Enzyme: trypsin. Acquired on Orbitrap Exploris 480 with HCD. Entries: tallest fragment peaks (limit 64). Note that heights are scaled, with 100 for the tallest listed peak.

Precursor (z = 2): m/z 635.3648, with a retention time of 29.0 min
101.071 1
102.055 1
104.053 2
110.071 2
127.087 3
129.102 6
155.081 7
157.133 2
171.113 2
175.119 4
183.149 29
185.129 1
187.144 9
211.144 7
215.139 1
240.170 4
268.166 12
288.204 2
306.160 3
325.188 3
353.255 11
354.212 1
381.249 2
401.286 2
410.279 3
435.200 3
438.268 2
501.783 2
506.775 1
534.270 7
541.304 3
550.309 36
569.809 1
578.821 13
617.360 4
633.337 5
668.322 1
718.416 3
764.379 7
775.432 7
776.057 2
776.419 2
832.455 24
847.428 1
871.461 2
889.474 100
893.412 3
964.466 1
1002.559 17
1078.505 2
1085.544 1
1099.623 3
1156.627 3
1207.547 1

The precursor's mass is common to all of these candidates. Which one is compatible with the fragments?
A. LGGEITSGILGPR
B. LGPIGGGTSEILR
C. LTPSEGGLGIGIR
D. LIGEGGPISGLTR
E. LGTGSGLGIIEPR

Candidate B, LGPIGGGTSEILR.

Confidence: 99%
Labelled peaks: 889.474 is y_9; 550.309 is y_11++; 183.149 is internal PI-CO; 832.455 is y_8; 1002.559 is y_10; 578.821 is y_12++; 268.166 is b_3; 353.255 is a_4; 775.432 is y_7; 211.144 is internal PI; 155.081 is internal GP; 240.170 is a_3; 175.119 is y_1; 617.360 is y_5; 1156.627 is y_12; 127.087 is internal GP-CO; 718.416 is y_6; 1099.623 is y_11; 541.304 is y_11-H2O++; 325.188 is internal GPIG; 410.279 is a_5; 871.461 is y_9-H2O; 401.286 is y_3; 381.249 is b_4; 438.268 is b_5; 288.204 is y_2; 501.783 is y_10++; 171.113 is b_2; 569.809 is y_12-H2O++; 102.055 is imm. E
Probably co-isolated: TIKQELHNLQKENAEMVVEMR, 4+, precursor 635.83. Ions: 215.139 is b_2; 306.160 is y_2; 435.200 is y_3; 534.270 is y_4; 633.337 is y_5; 764.379 is y_6; 964.466 is y_8; 1078.505 is y_9; 1207.547 is y_10